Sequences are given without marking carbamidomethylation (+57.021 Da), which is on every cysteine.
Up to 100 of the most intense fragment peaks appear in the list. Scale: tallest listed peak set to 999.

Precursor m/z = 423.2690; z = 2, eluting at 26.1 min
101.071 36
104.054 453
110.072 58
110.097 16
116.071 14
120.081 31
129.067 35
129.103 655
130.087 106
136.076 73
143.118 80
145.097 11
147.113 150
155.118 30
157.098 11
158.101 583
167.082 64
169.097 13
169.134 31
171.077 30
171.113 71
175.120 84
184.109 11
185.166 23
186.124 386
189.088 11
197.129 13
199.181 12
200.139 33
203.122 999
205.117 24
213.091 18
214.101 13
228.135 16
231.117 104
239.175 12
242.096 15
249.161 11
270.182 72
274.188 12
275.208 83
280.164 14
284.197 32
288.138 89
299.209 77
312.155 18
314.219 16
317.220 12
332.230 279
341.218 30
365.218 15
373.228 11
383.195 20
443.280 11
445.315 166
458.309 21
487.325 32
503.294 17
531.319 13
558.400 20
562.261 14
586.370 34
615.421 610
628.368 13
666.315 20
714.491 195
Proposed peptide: MVGLIGKK, high, 99%
Mods: none
Monoisotopic mass: 844.5204 Da
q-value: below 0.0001
Stretches of unproven order: none
Matched peaks: y1 (147.113), y2 (275.208), y3 (332.230), y4 (445.315), y5 (558.400), y6 (615.421), y7 (714.491), b2 (231.117), b3 (288.138), y1-H2O (129.103), y1-NH3 (130.087), y3-H2O (314.219), a2 (203.122), internal-GL-CO (143.118), internal-VG (157.098), internal-GL (171.113), internal-GK (186.124), internal-VGL (270.182), internal-GLI (284.197), internal-IGK (299.209), internal-GLIG (341.218), immonium M (104.054)

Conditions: Sample conditions: material: cell pellet. The digestion used trypsin. The measurements were made on Q Exactive.